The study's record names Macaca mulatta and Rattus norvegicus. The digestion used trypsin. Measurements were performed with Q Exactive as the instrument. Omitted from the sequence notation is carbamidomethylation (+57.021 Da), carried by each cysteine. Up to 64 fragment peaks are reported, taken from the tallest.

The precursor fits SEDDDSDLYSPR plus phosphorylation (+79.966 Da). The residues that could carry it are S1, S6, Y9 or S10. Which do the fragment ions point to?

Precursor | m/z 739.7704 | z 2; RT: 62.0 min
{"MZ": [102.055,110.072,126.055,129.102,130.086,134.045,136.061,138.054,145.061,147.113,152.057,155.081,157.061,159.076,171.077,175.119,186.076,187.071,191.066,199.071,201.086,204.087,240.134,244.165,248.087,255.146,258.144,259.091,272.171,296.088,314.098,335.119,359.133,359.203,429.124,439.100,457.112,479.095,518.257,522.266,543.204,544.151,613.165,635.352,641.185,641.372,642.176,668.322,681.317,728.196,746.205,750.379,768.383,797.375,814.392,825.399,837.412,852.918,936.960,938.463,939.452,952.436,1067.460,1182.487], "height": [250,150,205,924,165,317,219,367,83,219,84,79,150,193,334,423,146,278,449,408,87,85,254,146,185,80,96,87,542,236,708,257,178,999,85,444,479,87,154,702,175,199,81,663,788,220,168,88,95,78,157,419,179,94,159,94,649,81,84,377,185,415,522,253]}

The site that agrees with y7 at 837.412, y8 at 952.436 and y9 at 1067.460 is S1 and not S6. y4 at 522.266, y5 at 635.352 and y7 at 837.412 can be explained by S1 but not by Y9. The assignment to S1 agrees with y3 at 359.203, y4 at 522.266 and y5 at 635.352, while the assignment to S10 does not. S1 carries the modification: S[Phospho]EDDDSDLYSPR.

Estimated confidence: very strong
Interpreted peaks: 102.055 [immonium E], 175.119 [y1], 199.071 [b2-H3PO4], 255.146 [y2-NH3], 272.171 [y2], 314.098 [b3-H3PO4], 359.203 [y3], 429.124 [b4-H3PO4], 522.266 [y4], 544.151 [b5-H3PO4], 635.352 [y5], 746.205 [b7-H3PO4], 750.379 [y6], 837.412 [y7], 952.436 [y8], 1067.460 [y9], 1182.487 [y10]